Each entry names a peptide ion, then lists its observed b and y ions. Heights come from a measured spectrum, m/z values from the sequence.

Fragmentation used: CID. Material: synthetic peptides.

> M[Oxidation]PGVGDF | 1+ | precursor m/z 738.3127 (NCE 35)
(245.10,9) "b2",
(281.11,5) "y2",
(302.12,11) "b3",
(338.13,10) "y3",
(401.19,64) "b4",
(437.20,8) "y4",
(458.21,18) "b5",
(494.22,42) "y5",
(573.23,100) "b6",
(591.28,31) "y6"

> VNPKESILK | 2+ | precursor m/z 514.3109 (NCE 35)
(214.12,19) "b2",
(260.20,2) "y2",
(407.76,100) "y7^2",
(441.26,1) "b8^2",
(460.31,5) "y4",
(464.78,26) "y8^2",
(568.31,3) "b5",
(589.36,8) "y5",
(717.45,3) "y6",
(768.43,3) "b7",
(814.50,85) "y7",
(881.51,6) "b8"

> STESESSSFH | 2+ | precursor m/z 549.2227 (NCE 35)
(156.08,6) "y1",
(189.09,17) "b2",
(282.62,1) "y5^2",
(303.15,8) "y2",
(318.13,12) "b3",
(347.15,2) "y6^2",
(390.18,28) "y3",
(405.16,12) "b4",
(455.18,40) "y8^2",
(477.21,49) "y4",
(505.71,29) "y9^2",
(534.20,34) "b5",
(564.24,86) "y5",
(621.24,12) "b6",
(693.28,41) "y6",
(708.27,10) "b7",
(780.32,100) "y7",
(795.30,2) "b8",
(909.36,85) "y8",
(942.37,31) "b9"

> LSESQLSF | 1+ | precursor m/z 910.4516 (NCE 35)
(330.17,2) "b3",
(417.20,3) "b4",
(494.26,7) "y4",
(545.26,36) "b5",
(581.29,11) "y5",
(658.34,100) "b6",
(710.34,20) "y6",
(745.37,72) "b7",
(797.37,3) "y7"

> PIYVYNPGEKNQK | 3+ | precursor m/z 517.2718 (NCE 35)
(211.14,8) "b2",
(374.21,4) "b3",
(389.21,2) "y3",
(400.72,5) "y7^2",
(457.74,2) "y8^2",
(473.28,3) "b4",
(539.27,8) "y9^2",
(588.80,10) "y10^2",
(636.34,2) "b5",
(646.35,2) "y5",
(670.34,100) "y11^2",
(703.37,2) "y6",
(726.88,17) "y12^2",
(750.38,2) "b6",
(800.43,5) "y7",
(914.47,1) "y8"

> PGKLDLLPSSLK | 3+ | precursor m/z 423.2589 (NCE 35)
(256.15,5) "b5^2",
(266.16,32) "y5^2",
(283.18,2) "b3",
(312.69,6) "b6^2",
(322.70,3) "y6^2",
(347.23,3) "y3",
(369.23,40) "b7^2",
(396.26,2) "b4",
(417.76,4) "b8^2",
(434.26,4) "y4",
(493.30,2) "y9^2",
(511.29,9) "b5",
(531.31,100) "y5",
(585.86,3) "y11^2",
(624.37,9) "b6",
(644.40,4) "y6",
(737.46,13) "b7",
(757.48,3) "y7"

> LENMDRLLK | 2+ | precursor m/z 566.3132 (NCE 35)
(243.13,18) "b2",
(260.20,11) "y2",
(357.18,14) "b3",
(373.28,7) "y3",
(380.18,3) "b6^2",
(388.23,4) "y6^2",
(436.72,15) "b7^2",
(445.25,100) "y7^2",
(488.22,6) "b4",
(493.26,12) "b8^2",
(509.77,39) "y8^2",
(529.38,72) "y4",
(603.24,28) "b5",
(644.41,22) "y5",
(759.35,15) "b6",
(775.45,24) "y6",
(872.43,47) "b7",
(889.49,53) "y7",
(985.51,94) "b8",
(1018.53,4) "y8"

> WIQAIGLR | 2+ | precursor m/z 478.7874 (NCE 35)
(175.12,3) "y1",
(229.66,1) "y4^2",
(288.20,5) "y2",
(300.17,26) "b2",
(329.21,2) "y6^2",
(345.22,22) "y3",
(385.75,3) "y7^2",
(428.23,15) "b3",
(458.31,10) "y4",
(499.27,6) "b4",
(529.35,24) "y5",
(612.35,11) "b5",
(657.40,100) "y6",
(669.37,3) "b6",
(770.49,4) "y7",
(782.46,3) "b7"

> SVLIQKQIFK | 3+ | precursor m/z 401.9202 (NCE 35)
(187.11,8) "b2",
(300.19,1) "b3",
(452.78,5) "y7^2",
(509.33,100) "y8^2",
(558.86,2) "y9^2"

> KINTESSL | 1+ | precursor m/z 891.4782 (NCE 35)
(306.17,6) "y3",
(356.23,19) "b3",
(435.21,2) "y4",
(457.28,14) "b4",
(536.26,3) "y5",
(586.32,100) "b5",
(650.30,21) "y6",
(673.35,85) "b6",
(760.38,85) "b7",
(763.38,37) "y7"

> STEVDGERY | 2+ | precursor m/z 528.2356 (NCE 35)
(182.08,13) "y1",
(189.09,15) "b2",
(318.13,27) "b3",
(320.14,3) "y5^2",
(338.18,23) "y2",
(417.20,36) "b4",
(434.20,17) "y7^2",
(437.70,31) "b8^2",
(467.22,5) "y3",
(484.72,6) "y8^2",
(524.25,8) "y4",
(589.25,3) "b6",
(639.27,100) "y5",
(718.29,6) "b7",
(738.34,62) "y6",
(867.38,49) "y7",
(874.39,23) "b8"